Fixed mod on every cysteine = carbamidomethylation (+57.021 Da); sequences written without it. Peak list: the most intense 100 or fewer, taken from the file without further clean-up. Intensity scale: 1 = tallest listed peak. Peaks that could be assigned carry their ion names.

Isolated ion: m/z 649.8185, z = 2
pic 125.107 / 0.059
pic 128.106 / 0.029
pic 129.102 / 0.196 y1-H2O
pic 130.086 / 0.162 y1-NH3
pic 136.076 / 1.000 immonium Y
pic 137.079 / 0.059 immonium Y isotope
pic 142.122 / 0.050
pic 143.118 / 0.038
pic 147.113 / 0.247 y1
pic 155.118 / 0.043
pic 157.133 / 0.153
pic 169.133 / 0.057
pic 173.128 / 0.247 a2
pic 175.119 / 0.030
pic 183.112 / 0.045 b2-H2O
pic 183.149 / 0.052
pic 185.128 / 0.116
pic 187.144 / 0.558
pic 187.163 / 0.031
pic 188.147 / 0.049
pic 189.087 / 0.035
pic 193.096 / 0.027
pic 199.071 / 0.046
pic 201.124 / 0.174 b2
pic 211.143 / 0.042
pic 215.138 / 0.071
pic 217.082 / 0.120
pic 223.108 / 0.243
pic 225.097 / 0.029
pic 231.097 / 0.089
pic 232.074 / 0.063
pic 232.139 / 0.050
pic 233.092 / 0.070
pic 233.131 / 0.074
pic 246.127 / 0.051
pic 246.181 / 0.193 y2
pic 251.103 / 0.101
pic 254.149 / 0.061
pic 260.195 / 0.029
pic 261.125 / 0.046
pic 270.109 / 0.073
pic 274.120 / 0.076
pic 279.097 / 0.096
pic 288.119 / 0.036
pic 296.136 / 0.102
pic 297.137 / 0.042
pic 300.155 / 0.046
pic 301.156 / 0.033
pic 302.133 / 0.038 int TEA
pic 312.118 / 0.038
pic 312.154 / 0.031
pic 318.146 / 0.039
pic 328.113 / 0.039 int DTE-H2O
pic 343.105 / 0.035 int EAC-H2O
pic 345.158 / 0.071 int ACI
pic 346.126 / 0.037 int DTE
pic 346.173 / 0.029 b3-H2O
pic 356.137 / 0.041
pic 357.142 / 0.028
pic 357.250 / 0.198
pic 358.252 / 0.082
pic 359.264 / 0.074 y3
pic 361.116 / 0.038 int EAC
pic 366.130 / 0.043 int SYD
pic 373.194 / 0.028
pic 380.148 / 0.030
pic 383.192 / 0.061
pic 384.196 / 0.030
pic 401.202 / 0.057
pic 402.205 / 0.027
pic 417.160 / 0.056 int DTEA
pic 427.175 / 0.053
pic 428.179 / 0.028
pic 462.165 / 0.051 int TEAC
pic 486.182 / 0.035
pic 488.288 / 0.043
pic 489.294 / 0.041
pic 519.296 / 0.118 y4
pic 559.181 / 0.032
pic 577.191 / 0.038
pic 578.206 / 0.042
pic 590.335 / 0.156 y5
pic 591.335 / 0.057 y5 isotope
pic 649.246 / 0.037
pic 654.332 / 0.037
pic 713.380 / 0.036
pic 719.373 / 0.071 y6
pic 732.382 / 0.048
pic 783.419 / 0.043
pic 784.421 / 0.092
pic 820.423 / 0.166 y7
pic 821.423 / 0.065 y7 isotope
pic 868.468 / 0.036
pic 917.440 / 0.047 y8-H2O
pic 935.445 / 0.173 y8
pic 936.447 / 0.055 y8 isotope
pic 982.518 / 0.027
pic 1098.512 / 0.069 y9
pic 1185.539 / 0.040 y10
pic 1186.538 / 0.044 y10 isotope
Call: LSYDTEACIVK
Confidence: confident, 99%
Calculated monoisotopic mass: 1297.6224 Da; Share of listed intensity explained: 47%; Bond coverage: 10 of 10; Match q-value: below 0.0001; Protein match: Transaldolase (tal, B4F2V2); Protein positions: 101-111; Organism: Proteus mirabilis
Likely interfering peptide: LADTIASHMPLK [z=2] - 185.128 b2, 260.195 y2, 300.155 b3, 357.250 y3, 401.202 b4, 488.288 y4, 783.419 y7

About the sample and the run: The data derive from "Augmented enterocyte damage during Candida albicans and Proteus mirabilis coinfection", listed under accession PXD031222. The study's record names Candida albicans and Proteus mirabilis HI4320. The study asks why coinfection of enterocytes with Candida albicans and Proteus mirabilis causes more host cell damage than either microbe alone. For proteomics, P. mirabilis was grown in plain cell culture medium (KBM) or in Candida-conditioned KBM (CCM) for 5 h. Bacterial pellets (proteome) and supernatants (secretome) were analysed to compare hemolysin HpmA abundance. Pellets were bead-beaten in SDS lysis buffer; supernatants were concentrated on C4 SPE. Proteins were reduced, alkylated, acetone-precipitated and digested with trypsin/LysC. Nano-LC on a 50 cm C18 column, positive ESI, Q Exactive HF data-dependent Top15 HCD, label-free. Sample details: strain: HI4320; medium: KBM cell culture medium; treatment: none (unconditioned medium); time: 5 h. Proteolysis: trypsin. Acquired on Q Exactive HF.